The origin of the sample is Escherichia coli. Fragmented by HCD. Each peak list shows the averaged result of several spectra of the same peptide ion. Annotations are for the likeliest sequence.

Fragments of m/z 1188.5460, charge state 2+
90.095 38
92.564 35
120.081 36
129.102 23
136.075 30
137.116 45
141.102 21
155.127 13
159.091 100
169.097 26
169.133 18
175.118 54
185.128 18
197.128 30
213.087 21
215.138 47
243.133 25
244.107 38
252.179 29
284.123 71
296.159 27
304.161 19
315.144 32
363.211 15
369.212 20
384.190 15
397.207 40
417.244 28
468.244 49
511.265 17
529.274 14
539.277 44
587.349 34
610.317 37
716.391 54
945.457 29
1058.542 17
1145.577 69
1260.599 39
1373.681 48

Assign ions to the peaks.
175.118 is y1 +R, 304.161 is y2 +E, 417.244 is y3 +I, 587.349 is y5 +AV, 716.391 is y6 +E, 945.457 is y8 +ND, 1058.542 is y9 +I, 1145.577 is y10 +S, 1260.599 is y11 +D, 1373.681 is y12 +L, 296.159 is b3 +E[-18.0106]LA, 197.128 is a2, 185.128 is internal LA, 215.138 is internal IE-28, 243.133 is internal IE, 244.107 is internal GW, 315.144 is internal AGW, 159.091 is imm W

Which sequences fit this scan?
E[-18.0106]LAGWM[+15.9949]CDVLDSINDEAVIER (99%)

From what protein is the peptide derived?
Serine hydroxymethyltransferase (glyA, P0A825), residues 381 to 401.